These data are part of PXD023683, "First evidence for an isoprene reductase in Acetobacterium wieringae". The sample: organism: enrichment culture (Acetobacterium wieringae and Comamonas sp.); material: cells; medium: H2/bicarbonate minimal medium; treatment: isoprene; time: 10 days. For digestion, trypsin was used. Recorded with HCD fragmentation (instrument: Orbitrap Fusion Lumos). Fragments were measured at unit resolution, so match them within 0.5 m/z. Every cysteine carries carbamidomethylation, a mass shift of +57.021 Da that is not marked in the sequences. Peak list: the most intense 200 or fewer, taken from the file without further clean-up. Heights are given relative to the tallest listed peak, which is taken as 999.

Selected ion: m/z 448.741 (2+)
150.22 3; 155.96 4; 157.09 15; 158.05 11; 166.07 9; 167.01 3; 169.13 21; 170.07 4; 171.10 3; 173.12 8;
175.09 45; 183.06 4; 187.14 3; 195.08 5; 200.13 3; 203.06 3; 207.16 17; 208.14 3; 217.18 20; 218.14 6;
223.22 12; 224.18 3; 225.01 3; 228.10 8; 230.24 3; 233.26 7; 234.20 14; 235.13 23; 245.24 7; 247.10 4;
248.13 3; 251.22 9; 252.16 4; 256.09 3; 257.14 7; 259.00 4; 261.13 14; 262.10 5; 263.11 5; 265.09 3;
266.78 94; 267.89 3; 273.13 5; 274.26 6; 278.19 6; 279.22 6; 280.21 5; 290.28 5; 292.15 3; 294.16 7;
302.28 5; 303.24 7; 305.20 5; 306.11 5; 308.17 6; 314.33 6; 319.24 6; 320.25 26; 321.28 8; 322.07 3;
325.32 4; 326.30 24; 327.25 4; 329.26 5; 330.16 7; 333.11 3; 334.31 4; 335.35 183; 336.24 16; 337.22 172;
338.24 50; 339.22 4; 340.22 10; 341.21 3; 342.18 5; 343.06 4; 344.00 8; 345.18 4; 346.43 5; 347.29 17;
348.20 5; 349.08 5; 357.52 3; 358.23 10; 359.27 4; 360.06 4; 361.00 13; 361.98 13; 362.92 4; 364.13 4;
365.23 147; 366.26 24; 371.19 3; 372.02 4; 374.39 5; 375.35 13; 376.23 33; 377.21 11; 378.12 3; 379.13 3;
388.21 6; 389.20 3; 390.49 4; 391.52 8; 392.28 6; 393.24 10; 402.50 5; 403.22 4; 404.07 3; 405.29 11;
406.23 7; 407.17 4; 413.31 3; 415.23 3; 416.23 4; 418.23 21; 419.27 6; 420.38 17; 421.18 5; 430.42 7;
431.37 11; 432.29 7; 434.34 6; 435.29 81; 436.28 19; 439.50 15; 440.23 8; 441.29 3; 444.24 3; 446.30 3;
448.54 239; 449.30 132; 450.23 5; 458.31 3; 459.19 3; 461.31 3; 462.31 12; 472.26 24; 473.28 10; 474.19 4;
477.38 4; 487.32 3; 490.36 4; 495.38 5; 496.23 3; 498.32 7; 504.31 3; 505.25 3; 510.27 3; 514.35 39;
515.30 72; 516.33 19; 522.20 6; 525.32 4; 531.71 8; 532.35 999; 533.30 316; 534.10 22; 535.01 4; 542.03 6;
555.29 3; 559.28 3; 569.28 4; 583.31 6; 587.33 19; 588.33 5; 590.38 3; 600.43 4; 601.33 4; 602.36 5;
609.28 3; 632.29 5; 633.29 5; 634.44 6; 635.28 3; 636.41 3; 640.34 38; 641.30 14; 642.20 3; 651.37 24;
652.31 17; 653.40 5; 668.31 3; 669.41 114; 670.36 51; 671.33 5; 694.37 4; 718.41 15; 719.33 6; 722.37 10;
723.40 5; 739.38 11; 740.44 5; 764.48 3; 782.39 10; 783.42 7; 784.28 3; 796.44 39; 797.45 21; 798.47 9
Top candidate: GGIHPPYR
ID confidence: very high, 99%
Modified residues: none
Elemental formula: C41H61N13O10
Calculated mass: 895.4664 Da
Share of listed intensity explained: 60%
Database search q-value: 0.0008
Fragment annotation: 175.09 y1, 338.24 y2, 435.29 y3, 532.35 y4, 266.78 y4^2, 669.41 y5, 335.35 y5^2, 365.23 b4, 320.25 y2-H2O, 418.23 y3-NH3, 514.35 y4-H2O, 515.30 y4-NH3, 651.37 y5-H2O, 337.22 a4, 366.26 b4+i, 419.27 y3-NH3+i, 436.28 y3+i, 516.33 y4-NH3+i, 533.30 y4+i, 670.36 y5+i